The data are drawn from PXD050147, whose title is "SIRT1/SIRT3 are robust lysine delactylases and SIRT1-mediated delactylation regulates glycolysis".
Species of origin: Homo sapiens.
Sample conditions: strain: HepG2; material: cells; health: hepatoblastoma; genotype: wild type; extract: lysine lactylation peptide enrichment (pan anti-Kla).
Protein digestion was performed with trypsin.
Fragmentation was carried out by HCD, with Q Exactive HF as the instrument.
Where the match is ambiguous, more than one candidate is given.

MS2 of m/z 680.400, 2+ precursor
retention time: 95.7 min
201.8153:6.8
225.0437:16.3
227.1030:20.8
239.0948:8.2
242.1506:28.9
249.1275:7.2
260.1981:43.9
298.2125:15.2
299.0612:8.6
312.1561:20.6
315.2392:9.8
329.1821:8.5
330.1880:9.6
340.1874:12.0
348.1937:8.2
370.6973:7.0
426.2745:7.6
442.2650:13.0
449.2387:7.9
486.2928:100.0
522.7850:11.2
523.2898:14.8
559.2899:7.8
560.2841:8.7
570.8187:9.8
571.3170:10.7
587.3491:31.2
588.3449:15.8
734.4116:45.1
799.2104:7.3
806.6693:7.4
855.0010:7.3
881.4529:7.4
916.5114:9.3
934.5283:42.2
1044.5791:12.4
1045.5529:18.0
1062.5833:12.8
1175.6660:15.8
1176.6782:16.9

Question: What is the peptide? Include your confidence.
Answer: {"ALLQK(+72.02)FTPEIK": "90%"}

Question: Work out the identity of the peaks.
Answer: 260.20: y2; 486.29: y4; 587.35: y5; 734.41: y6; 934.53: y7; 1062.58: y8; 1175.67: y9; 588.34: y9²⁺; 298.21: b3; 426.27: b4; 916.51: y7-H2O; 1044.58: y8-H2O; 1045.55: y8-NH3; 522.79: y8-H2O²⁺; 523.29: y8-NH3²⁺; 227.10: internal-PE; 242.15: internal-LQ; 329.18: internal-QK(+72.02); 340.19: internal-PEI; 348.19: internal-K(+72.02)F; 442.27: internal-LQK(+72.02); 449.24: internal-K(+72.02)FT; 1176.68: y9 M+1

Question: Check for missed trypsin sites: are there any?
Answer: The peptide contains none.

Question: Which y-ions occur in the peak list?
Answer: y2, y4, y5, y6, y7, y8 and y9.